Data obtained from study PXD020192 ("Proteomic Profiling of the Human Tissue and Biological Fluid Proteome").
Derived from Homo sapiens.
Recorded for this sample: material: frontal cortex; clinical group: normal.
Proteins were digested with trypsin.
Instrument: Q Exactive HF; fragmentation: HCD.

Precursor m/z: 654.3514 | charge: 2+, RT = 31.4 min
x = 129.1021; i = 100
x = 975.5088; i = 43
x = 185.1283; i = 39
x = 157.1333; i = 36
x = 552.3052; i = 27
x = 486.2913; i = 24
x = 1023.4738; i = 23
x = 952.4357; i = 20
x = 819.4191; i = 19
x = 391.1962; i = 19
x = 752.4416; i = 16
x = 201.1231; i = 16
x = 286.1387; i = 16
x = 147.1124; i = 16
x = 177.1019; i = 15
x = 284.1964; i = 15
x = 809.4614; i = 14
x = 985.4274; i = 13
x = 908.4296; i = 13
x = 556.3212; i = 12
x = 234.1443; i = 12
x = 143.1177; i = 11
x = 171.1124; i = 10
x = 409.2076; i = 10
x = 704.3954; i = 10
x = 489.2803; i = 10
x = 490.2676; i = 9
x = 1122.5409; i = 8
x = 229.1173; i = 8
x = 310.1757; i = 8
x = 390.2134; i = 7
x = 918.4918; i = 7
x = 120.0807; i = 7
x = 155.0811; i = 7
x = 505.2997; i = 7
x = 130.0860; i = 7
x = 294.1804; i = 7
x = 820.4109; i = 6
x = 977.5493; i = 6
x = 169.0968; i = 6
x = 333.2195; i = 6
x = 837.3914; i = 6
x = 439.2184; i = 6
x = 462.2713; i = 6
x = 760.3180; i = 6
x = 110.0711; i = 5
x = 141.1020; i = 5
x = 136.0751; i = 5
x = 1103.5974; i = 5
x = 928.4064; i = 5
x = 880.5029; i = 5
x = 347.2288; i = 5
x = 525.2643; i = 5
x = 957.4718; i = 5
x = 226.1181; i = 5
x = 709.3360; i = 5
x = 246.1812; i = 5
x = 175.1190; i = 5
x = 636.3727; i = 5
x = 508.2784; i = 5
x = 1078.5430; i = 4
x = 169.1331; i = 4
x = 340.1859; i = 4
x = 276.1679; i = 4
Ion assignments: y(1)-H2O at 129.1021, y(10) at 975.5088, y(11)++ at 552.3052, y(8) at 819.4191, int(VDA) at 286.1387, y(1) at 147.1124, a(2) at 177.1019, y(2) at 234.1443, y(7) at 704.3954, b(5) at 489.2803, b(4) at 390.2134, y(9) at 918.4918, imm(F) at 120.0807, y(5) at 505.2997, y(1)-NH3 at 130.0860, y(11) at 1103.5974, y(3) at 347.2288
Hits:
1) GFKGVDAQGTLSK 99%
Modified residues: none
Chemical formula: C57H94N16O19
Calculated monoisotopic mass: 1306.6881 Da
Error: +0.1 ppm
Bonds covered: 9 of 12
Protein: Myelin basic protein (MBP, P02686)
Residues: 274-286
Species: Homo sapiens
Another precursor seems to contribute: SGDRGETGPAGPAGPVGPVGAR (3+, m/z 654.66): y(1) at 175.1190, y(6) at 556.3212, y(8) at 752.4416, b(8) at 760.3180, y(9) at 809.4614, y(10) at 880.5029, b(10) at 928.4064, y(11) at 977.5493, b(11) at 985.4274